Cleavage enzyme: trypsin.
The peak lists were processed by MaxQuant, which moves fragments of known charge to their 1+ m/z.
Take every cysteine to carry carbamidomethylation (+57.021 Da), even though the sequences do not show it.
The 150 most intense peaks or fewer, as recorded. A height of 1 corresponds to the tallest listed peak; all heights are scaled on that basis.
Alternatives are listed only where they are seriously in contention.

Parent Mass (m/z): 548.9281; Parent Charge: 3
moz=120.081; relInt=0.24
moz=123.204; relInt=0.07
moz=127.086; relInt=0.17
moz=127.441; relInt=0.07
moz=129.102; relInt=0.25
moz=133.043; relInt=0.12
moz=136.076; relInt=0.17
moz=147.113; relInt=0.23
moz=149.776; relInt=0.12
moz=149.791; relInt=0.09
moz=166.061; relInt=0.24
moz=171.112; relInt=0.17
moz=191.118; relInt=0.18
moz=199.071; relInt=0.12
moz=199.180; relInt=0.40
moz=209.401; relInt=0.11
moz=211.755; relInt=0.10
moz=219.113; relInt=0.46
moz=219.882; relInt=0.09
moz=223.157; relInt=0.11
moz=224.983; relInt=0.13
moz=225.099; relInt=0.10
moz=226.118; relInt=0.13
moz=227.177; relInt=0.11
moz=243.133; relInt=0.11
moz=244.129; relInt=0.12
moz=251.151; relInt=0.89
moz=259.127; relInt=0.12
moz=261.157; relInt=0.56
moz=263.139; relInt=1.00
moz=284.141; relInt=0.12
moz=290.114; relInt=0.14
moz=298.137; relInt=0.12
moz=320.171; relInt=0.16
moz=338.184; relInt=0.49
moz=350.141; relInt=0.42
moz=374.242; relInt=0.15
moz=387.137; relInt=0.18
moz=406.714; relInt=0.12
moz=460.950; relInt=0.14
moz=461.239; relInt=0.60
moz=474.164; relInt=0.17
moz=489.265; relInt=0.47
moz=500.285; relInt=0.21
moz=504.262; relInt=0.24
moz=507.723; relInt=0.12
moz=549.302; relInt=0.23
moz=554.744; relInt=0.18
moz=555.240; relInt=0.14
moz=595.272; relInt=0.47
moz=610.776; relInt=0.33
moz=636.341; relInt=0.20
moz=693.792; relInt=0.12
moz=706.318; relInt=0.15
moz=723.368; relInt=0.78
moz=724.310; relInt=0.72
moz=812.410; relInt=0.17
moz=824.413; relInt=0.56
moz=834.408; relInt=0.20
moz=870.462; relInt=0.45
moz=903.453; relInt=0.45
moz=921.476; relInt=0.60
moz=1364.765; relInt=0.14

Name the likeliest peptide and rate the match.
IHSPCEPTSFDINK (prob. 99%)

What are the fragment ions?
147.113 -> y1 +K | 261.157 -> y2 +N | 374.242 -> y3 +I | 489.265 -> y4 +D | 636.341 -> y5 +F | 723.368 -> y6 +S | 824.413 -> y7 +T | 921.476 -> y8 +P | 461.239 -> y8^2 | 251.151 -> b2 +IH | 338.184 -> b3 +S | 595.272 -> b5 +PC | 298.137 -> b5^2 | 724.310 -> b6 +E | 129.102 -> y1-H2O | 244.129 -> y2-NH3 | 903.453 -> y8-H2O | 320.171 -> b3-H2O | 223.157 -> a2 | 225.099 -> internal-HS | 387.137 -> internal-PCE | 474.164 -> internal-SPCE | 120.081 -> imm. F | 133.043 -> imm. C(cam)